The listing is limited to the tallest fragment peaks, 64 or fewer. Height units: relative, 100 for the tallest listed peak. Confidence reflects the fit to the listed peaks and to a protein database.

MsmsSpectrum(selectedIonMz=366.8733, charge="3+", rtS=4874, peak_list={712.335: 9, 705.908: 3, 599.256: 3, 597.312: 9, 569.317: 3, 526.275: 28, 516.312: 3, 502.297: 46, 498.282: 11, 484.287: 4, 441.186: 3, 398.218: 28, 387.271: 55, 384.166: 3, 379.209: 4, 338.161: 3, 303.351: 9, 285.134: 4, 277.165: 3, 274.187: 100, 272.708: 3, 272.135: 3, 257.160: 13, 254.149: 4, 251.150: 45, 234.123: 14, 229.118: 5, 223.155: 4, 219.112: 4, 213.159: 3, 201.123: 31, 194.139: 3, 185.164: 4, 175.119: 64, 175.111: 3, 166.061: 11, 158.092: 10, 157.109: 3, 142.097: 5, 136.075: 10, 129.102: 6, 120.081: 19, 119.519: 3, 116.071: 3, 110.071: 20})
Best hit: LHFAGADIVR, probability 99%
Elemental formula: C50H79N15O13; Monoisotopic mass: 1097.5982 Da; Mass error: -0.1 ppm; Share of listed intensity explained: 84%; Cleavages seen: 7 of 9; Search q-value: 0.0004; Neutral mass: 1097.598 Da
Fragment matches: 175.12 is y(1); 274.19 is y(2); 387.27 is y(3); 194.14 is y(3)++; 502.30 is y(4); 251.15 is b(2); 398.22 is b(3); 526.28 is b(5); 597.31 is b(6); 712.34 is b(7); 157.11 is y(1)-H2O; 158.09 is y(1)-NH3; 257.16 is y(2)-NH3; 484.29 is y(4)-H2O; 223.16 is a(2); 498.28 is a(5); 569.32 is a(6); 185.16 is internal IV-CO; 201.12 is internal DI-CO; 213.16 is internal IV; 219.11 is internal FA; 229.12 is internal DI; 285.13 is internal HF; 110.07 is imm(H); 120.08 is imm(F)

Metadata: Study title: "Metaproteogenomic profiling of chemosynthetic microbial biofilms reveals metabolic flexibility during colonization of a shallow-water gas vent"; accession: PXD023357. Experimental condition: organism: microbial mat metagenome (Epsilon- and Gammaproteobacteria); material: filamentous microbial biofilm; setting: shallow-water marine gas vent, about 3 m depth; extract: total protein, Laemmli buffer and urea, in-gel trypsin digest; method: label-free nanoLC-MS/MS, C18, Q Exactive HF, data-dependent acquisition. The peptides result from digestion with trypsin.